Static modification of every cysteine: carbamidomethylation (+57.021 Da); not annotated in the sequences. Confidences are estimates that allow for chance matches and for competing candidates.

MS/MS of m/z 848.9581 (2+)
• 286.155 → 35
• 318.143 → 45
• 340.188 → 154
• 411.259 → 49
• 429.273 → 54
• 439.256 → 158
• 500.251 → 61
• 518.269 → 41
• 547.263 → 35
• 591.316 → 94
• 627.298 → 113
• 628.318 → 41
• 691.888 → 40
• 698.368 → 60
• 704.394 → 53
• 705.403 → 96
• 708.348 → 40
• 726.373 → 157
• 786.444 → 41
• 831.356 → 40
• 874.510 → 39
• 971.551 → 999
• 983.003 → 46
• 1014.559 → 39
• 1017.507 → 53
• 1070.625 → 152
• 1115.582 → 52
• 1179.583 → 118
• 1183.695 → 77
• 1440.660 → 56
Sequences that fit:
#1 TGEPELVPAVTDSLLR (0.90)
PTMs: none
Chemical formula: C74H125N19O26
Theoretical neutral mass: 1695.9043 Da
Matched intensity: 70%
Source protein: histidine kinase (MXAN_6953, Q1CX05)
Protein positions: 251-266
Species: Myxococcus xanthus
Order not fixed by the main ion series: T1-E3, P4-E5, A9-V10, T11-R16
What each peak is:
704.394  y6
874.510  y8
971.551  y9
1070.625  y10
1183.695  y11
705.403  y13^2+
627.298  b6
726.373  b7
786.444  y7-NH3
708.348  b7-H2O
698.368  a7
340.188  internal PEL
439.256  internal PELV

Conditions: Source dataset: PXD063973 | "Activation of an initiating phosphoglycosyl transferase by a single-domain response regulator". The sample analysed here came from Myxococcus xanthus DK 1622. Sample conditions: strain: DK1622 background; material: cells. The sample was digested using trypsin. Spectra from Orbitrap Exploris 480, fragmentation method HCD.